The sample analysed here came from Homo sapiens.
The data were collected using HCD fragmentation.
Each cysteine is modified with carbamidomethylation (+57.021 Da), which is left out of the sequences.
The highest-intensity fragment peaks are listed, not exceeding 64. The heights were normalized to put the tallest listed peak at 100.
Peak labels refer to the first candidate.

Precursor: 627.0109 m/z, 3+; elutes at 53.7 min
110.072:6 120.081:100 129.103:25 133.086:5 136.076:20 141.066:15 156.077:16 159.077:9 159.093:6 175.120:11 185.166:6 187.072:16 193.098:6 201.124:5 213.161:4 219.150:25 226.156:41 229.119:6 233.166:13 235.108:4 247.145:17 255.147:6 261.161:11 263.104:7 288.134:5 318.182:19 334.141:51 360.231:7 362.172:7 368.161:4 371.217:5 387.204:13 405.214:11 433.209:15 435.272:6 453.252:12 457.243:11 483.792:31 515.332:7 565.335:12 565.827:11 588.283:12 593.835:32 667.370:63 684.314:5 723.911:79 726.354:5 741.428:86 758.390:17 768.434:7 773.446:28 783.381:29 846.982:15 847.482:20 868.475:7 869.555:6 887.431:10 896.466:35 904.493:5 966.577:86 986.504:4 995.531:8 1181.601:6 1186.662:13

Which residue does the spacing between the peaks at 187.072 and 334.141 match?
The gap is 147.069, which matches phenylalanine (F), residue mass 147.068.

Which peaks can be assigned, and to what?
175.120 -> y1+ +R | 515.332 -> y4+ +NLL | 741.428 -> y6+ +PE | 371.217 -> y6++ | 966.577 -> y8+ +PK | 483.792 -> y8++ | 1186.662 -> y10+ +GY | 593.835 -> y10++ | 667.370 -> y11++ +F | 723.911 -> y12++ +L | 773.446 -> y13++ +V | 846.982 -> y14++ +F | 904.493 -> y15++ +D | 187.072 -> b2+ +AD | 334.141 -> b3+ +F | 433.209 -> b4+ +V | 159.077 -> a2+ | 405.214 -> a4+ | 185.166 -> int VL-CO | 213.161 -> int VL | 219.150 -> int FV-CO | 226.156 -> int PK | 233.166 -> int LF-CO | 235.108 -> int DF-CO | 247.145 -> int FV | 261.161 -> int LF | 263.104 -> int DF | 318.182 -> int LFG | 360.231 -> int FVL | 362.172 -> int DFV | 368.161 -> int FGY | 120.081 -> immonium F | 136.076 -> immonium Y | 847.482 -> y14++ isotope

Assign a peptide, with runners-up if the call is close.
  ADFVLFGYPKPENLLR	99%